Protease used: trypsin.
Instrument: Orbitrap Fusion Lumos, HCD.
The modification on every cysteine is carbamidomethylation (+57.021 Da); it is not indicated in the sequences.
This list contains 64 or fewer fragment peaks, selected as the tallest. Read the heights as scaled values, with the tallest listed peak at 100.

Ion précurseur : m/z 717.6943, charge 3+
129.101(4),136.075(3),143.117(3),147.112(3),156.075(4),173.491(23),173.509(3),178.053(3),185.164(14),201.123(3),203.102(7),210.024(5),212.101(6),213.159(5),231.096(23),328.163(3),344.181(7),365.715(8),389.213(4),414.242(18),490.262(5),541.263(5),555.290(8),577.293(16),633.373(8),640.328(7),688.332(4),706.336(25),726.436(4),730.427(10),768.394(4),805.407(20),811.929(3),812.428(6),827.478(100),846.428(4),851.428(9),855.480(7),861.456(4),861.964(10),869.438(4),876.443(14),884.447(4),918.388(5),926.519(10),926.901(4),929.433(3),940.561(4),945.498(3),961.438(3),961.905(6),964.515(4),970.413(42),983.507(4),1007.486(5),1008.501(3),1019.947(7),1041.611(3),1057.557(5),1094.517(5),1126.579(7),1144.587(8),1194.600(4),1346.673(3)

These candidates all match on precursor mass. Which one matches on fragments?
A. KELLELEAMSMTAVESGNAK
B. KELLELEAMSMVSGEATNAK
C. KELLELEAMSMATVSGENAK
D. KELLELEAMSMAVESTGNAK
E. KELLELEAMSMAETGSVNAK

The answer is D, KELLELEAMSMAVESTGNAK. b and y ion matches: 10 for A, 9 for B, 11 for C, 15 for D and 11 for E.

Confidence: firm, 99%
Labelled peaks: y1-H2O 129.101, y1 147.112, y2-NH3 201.123, y4 389.213, y5 490.262, y6 577.293, y7-H2O 688.332, y7 706.336, b6 726.436, y8 805.407, b7 855.480, y9 876.443, b8 926.519, y10 1007.486, b9 1057.557, y11 1094.517, b10-H2O 1126.579, b10 1144.587, b12 1346.673
Probable co-eluting peptide: TELPVTENVQTIPPPYVVR [z=3] - b2 231.096, b3 344.181, y5 633.373, y6 730.427, y7 827.478, y8 940.561, b9 983.507, y9 1041.611